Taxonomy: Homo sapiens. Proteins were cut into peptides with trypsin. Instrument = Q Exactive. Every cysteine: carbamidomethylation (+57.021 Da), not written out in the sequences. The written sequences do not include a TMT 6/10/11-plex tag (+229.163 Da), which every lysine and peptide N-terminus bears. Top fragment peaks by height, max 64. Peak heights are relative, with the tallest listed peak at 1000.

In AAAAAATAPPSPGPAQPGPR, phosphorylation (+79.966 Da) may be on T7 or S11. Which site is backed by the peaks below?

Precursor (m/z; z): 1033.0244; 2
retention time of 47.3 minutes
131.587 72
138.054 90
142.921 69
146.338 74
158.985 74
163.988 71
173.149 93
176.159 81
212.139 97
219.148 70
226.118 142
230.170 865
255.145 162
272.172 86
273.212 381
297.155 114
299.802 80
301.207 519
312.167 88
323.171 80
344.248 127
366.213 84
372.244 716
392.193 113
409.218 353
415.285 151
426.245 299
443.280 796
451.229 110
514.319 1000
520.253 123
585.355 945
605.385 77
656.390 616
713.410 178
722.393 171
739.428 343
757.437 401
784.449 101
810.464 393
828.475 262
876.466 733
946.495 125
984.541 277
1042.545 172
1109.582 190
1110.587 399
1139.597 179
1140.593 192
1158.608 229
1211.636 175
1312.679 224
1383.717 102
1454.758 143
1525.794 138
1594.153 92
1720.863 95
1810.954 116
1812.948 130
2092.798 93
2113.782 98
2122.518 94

The modification lies on S11, hence AAAAAATAPPS(+79.97)PGPAQPGPR. Judged by b7 at 757.437 and b8 at 828.475, the fit is to S11 and not to T7.

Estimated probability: 99%
Interpreted peaks:
| m/z | ion |
|---|---|
| 272.17 | y2 |
| 426.25 | y4 |
| 722.39 | y7 |
| 876.47 | y9 |
| 301.21 | b1 |
| 372.24 | b2 |
| 443.28 | b3 |
| 514.32 | b4 |
| 585.36 | b5 |
| 656.39 | b6 |
| 757.44 | b7 |
| 828.48 | b8 |
| 255.15 | y2-NH3 |
| 312.17 | y3-NH3 |
| 409.22 | y4-NH3 |
| 1042.55 | y11-H3PO4 |
| 1139.60 | y12-H3PO4 |
| 739.43 | b7-H2O |
| 810.46 | b8-H2O |
| 273.21 | a1 |
| 344.25 | a2 |
| 415.29 | a3 |
| 226.12 | int(QP) |
| 297.16 | int(PAQ) |
| 323.17 | int(PGPA) |
| 451.23 | int(PGPAQ) |
| 230.17 | intact tag |
| 1140.59 | y12-H3PO4 isotope |